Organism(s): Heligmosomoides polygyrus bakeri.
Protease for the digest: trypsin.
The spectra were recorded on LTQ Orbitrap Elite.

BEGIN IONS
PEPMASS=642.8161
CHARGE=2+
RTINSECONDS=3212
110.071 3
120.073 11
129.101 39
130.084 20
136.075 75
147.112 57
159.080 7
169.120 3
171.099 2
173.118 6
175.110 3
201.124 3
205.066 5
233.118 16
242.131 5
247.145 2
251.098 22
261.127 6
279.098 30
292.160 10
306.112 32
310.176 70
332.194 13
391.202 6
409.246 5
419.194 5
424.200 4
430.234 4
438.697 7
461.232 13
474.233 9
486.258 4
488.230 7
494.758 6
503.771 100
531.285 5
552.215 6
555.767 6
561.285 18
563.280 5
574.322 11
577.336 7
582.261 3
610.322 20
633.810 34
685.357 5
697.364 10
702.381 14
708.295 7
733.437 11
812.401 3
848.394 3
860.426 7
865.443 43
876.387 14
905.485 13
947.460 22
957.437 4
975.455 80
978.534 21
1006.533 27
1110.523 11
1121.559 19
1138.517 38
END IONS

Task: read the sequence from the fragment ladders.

The neutral mass is 1283.618 Da for the 2+ precursor at m/z 642.8161.

y fragments, read from the C-terminus, starting with one water and one proton (19.018):
y1 147.112: +128.094 = K
y2 310.176: +163.064 = Y
y3 409.246: +99.070 = V
y5 577.336: +168.090 = possibly A + P
y6 733.437: +156.101 = R
y8 905.485: +172.048 = possibly D + G
y9 1006.533: +101.048 = T
y10 1121.559: +115.026 = D
The whole peptide (MH+) lies 163.07 above the last y ion, matching Y

b fragments, read from the N-terminus, starting with one proton (1.007):
b2 279.098: +278.091 = possibly D + Y, or F + M, or M + M(+15.99)
b? 708.295: +429.197 = a gap, not read here
b? 876.387: +168.092 = possibly A + P
b? 975.455: +99.068 = V
b? 1138.517: +163.062 = Y
MH+ less water exceeds the last b ion by 128.10, corresponding to K

Partial sequence: YDT[172.048]R[168.092]VYK.

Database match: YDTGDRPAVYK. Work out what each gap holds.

GD accounts for the 172.048 gap (calc. 172.048).
PA accounts for the 168.092 gap (calc. 168.090).
Peptide mass: 1283.615 Da (calculated).

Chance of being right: 0.99
Fragment matches: 147.112 = y1, 310.176 = y2, 409.246 = y3, 577.336 = y5, 733.437 = y6, 905.485 = y8, 1006.533 = y9, 503.771 = y9 2+, 1121.559 = y10, 561.285 = y10 2+, 279.098 = b2, 708.295 = b6, 876.387 = b8, 438.697 = b8 2+, 975.455 = b9, 488.230 = b9 2+, 1138.517 = b10, 129.101 = y1-H2O, 130.084 = y1-NH3, 957.437 = b9-H2O, 848.394 = a8, 947.460 = a9, 1110.523 = a10, 633.810 = precursor-H2O 2+, 136.075 = immonium Y